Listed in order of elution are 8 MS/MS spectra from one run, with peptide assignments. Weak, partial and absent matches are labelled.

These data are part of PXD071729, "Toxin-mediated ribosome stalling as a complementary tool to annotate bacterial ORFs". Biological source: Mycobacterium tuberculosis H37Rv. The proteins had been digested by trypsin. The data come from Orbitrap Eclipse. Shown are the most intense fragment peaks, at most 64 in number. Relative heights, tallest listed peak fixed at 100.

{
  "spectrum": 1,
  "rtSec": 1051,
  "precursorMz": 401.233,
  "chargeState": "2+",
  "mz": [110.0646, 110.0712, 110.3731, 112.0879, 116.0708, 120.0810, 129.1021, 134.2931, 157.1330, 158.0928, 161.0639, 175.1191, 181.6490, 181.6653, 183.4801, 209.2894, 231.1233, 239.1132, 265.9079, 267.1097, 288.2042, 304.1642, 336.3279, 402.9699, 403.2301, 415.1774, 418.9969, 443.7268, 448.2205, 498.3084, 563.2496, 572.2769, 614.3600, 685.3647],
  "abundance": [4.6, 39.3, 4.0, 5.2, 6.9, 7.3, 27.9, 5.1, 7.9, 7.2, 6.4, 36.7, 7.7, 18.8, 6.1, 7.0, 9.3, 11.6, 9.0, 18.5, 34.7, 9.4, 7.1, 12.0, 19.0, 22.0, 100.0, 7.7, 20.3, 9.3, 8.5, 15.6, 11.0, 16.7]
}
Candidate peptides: no confident match

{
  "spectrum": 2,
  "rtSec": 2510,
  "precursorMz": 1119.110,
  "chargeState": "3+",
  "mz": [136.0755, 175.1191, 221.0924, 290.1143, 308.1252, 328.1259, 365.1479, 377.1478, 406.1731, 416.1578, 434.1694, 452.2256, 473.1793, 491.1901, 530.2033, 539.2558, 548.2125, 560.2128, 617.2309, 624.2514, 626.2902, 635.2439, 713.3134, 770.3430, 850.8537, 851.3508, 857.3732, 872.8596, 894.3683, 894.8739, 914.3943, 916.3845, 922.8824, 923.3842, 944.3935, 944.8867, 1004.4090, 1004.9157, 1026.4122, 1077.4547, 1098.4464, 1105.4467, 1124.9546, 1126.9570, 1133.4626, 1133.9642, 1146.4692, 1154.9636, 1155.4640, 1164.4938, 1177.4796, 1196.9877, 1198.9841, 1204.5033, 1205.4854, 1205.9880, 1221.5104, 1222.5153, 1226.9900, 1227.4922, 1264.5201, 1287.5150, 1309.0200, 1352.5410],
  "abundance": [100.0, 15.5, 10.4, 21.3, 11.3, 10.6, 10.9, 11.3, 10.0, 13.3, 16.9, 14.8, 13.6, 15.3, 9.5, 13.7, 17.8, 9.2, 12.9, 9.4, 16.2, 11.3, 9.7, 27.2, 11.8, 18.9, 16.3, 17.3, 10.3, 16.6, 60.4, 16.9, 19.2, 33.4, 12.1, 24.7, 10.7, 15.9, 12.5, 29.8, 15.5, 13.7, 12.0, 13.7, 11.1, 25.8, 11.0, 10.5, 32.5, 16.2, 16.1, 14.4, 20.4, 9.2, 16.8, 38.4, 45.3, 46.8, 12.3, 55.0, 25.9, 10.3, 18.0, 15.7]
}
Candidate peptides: unassigned

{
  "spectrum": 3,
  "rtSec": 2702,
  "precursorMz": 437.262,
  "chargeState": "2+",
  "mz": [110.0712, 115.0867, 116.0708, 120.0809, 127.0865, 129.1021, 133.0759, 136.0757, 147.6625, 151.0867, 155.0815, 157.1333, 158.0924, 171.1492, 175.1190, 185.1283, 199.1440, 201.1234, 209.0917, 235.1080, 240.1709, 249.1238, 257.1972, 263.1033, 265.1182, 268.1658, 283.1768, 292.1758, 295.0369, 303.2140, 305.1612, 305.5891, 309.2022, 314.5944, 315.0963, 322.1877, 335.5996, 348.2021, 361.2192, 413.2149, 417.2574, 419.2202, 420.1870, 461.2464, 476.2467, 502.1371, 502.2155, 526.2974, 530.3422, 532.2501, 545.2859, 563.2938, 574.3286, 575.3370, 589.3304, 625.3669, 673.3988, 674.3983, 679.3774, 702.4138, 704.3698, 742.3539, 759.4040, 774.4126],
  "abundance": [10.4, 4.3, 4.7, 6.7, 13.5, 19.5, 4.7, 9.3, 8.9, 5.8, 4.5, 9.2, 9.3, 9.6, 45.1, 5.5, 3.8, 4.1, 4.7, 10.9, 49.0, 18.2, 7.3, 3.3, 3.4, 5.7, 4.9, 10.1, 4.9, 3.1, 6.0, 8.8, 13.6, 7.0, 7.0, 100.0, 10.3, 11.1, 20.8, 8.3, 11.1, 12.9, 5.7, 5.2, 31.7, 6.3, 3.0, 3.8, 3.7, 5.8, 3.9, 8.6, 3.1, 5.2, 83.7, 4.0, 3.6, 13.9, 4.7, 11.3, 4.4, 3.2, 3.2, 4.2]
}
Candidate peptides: no peptide assigned

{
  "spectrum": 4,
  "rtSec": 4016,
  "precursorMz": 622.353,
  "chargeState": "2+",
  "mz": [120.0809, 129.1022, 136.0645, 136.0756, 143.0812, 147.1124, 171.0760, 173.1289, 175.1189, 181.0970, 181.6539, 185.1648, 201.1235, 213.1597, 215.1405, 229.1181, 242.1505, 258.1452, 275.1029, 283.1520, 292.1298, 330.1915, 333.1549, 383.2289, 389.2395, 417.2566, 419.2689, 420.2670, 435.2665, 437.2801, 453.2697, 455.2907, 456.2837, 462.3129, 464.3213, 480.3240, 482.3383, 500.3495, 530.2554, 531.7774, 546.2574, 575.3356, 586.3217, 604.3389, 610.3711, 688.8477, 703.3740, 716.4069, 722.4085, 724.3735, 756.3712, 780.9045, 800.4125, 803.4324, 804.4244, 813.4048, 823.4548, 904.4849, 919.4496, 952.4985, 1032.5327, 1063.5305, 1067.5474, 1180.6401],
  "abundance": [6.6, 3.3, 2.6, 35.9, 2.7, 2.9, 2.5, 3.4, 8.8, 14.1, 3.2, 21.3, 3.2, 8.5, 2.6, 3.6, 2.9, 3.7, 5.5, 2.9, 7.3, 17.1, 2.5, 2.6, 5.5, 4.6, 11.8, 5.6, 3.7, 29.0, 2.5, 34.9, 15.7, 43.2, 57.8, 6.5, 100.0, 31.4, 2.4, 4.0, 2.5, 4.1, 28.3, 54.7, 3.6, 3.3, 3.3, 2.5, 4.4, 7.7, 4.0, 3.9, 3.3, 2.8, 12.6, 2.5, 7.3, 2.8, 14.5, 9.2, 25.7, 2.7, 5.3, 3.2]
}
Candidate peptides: unidentified

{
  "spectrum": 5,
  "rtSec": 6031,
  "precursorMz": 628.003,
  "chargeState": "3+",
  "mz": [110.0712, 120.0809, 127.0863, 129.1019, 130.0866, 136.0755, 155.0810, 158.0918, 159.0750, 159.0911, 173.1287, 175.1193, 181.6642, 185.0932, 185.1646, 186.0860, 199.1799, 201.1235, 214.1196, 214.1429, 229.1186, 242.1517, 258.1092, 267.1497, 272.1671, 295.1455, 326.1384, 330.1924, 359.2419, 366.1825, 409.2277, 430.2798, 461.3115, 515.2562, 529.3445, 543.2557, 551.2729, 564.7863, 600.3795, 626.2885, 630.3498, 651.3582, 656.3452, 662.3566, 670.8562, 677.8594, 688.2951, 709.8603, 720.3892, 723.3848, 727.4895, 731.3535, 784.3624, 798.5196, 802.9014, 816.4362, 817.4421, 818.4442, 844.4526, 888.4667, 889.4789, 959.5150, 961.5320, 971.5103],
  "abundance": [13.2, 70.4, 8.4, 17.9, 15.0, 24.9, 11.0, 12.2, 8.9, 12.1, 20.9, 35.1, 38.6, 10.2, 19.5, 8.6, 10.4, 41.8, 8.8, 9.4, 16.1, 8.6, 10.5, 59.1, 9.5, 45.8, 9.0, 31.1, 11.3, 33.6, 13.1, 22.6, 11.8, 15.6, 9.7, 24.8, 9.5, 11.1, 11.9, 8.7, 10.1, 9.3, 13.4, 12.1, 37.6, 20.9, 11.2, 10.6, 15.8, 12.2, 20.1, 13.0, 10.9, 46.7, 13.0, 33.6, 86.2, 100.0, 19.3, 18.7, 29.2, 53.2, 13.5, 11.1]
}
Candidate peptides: no confident match

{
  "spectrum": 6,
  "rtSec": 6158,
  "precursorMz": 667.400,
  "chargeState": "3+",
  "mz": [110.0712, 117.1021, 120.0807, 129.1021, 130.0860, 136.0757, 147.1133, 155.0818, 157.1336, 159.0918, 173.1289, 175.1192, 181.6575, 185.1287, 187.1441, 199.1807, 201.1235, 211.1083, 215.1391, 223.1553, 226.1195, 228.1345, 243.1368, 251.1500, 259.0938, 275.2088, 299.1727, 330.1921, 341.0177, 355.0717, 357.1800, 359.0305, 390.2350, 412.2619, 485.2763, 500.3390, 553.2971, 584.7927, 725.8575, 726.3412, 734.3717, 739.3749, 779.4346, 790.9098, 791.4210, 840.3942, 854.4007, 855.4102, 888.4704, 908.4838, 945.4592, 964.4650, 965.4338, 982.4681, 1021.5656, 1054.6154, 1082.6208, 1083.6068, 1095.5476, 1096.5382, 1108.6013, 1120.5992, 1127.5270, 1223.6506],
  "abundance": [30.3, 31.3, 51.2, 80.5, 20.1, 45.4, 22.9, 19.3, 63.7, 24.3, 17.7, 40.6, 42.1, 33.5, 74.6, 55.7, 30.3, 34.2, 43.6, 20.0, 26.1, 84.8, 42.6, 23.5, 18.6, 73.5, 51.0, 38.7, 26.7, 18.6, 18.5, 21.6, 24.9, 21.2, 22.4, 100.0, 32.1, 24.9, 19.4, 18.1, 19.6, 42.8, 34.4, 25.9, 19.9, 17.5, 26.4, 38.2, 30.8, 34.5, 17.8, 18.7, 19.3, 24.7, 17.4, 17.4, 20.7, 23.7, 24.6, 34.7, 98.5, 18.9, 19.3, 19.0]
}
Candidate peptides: no confident match
A peptide near this m/z would explain some peaks: VQALEEANNDLENKIQDWYDKK (4+), giving y1 147.1133, b2 228.1345, y2 275.2088, b3 299.1727, y3 390.2350, y4 553.2971, y5 739.3749, y6 854.4007, y7 982.4681, y8 1095.5476

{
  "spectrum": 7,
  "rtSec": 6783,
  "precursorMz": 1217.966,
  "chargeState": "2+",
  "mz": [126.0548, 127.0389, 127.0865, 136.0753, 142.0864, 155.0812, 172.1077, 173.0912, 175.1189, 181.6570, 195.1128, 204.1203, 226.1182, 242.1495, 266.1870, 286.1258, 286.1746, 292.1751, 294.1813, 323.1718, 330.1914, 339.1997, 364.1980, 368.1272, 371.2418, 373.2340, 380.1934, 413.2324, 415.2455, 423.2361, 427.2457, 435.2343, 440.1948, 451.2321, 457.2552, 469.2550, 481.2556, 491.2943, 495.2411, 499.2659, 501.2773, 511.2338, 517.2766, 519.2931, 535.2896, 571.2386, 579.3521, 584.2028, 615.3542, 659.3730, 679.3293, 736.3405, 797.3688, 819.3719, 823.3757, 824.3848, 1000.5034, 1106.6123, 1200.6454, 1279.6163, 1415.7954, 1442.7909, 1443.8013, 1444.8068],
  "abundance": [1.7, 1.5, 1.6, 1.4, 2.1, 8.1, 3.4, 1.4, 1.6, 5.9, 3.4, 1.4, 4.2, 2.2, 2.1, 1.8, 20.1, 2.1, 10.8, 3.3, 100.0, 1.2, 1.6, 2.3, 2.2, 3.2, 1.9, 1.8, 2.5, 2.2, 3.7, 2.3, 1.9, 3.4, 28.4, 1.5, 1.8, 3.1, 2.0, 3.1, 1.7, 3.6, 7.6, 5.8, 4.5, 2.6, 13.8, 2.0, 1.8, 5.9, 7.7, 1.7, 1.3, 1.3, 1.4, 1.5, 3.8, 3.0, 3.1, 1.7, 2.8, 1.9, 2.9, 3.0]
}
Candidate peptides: unidentified

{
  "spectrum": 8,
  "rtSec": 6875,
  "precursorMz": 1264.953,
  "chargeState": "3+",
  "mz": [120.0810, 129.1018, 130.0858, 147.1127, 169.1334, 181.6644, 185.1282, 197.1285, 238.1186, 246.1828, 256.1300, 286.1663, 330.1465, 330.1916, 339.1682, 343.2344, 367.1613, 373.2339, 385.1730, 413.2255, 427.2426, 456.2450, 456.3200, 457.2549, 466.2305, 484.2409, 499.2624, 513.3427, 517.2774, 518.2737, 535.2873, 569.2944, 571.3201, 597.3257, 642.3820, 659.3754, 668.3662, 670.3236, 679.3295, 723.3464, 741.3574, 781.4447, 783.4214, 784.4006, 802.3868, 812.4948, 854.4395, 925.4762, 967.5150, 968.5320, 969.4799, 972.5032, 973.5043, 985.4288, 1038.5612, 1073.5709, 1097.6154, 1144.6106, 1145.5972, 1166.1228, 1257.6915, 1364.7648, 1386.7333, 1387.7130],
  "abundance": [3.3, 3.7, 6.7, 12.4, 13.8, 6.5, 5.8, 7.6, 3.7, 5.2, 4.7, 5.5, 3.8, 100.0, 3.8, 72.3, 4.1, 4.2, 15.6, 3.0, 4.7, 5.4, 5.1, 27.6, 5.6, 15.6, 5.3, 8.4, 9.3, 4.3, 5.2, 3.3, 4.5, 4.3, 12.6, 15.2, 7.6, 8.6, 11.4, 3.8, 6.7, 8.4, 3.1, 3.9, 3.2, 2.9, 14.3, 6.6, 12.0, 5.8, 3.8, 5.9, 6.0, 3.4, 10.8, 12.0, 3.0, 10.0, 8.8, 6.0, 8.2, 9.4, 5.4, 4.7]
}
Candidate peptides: unassigned
A peptide near this m/z would explain some peaks: IALPGTEVWAIDGDGC[Carbamidomethyl]FQMTNQELATC[Carbamidomethyl]AVEGIPVK (3+), giving y1 147.1127, b2 185.1282, y2 246.1828, y3 343.2344, y4 456.3200, y5 513.3427, y6 642.3820, b8 781.4447, b10 1038.5612, y10 1073.5709, y11 1144.6106, y12 1257.6915, y13 1386.7333